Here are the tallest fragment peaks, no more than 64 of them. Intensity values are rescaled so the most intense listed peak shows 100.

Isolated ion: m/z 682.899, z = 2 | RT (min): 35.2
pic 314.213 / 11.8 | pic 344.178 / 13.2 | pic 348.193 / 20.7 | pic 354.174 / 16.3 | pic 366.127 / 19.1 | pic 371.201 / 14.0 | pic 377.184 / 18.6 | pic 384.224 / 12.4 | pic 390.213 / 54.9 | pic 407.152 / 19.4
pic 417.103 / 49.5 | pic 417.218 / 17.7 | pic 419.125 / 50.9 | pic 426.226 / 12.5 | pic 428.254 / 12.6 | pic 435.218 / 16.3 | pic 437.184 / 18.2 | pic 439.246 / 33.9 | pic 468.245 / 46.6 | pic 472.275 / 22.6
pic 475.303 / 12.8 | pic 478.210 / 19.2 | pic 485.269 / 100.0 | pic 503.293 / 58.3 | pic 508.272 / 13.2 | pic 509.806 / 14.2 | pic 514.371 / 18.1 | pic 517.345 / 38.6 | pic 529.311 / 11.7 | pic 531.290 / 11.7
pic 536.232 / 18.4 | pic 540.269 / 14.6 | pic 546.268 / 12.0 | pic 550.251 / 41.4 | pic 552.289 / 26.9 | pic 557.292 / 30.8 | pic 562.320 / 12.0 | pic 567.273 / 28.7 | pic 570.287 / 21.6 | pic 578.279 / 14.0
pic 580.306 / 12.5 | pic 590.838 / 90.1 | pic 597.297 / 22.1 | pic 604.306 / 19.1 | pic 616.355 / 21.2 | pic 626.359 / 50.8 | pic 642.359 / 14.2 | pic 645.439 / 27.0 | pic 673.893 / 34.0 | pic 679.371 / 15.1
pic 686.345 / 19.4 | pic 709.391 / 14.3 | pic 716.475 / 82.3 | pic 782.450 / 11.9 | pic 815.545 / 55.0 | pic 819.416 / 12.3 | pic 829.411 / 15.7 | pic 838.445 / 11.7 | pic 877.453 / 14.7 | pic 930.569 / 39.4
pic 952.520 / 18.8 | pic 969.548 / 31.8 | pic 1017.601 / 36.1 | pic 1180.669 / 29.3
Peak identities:
517.345  y4
645.439  y5
716.475  y6
815.545  y7
930.569  y8
1017.601  y9
1180.669  y10
590.838  y10++
626.359  y11++
348.193  b3
435.218  b4
550.251  b5
417.218  b4-H2O
673.893  precursor-H2O++
366.127  internal YSD
Best candidate: IAYSDVAKRLTK
Match confidence: 99%
Monoisotopic mass: 1363.7823 Da | Matched intensity: 35% | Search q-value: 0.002 | Protein: Chloride intracellular channel protein 4 (Cadr_000013427, A0A5N4DD00) | Order taken from the database: R9-K12

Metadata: Organism: Camelus dromedarius. Sample details: run type: fraction series; material: supraoptic nucleus; setting: winter; extract: aqueous 2,5-dihydroxybenzoic acid extract, C18 HPLC fraction. A protease was not used on the sample before the peptides were measured. Acquisition instrument: impact HD.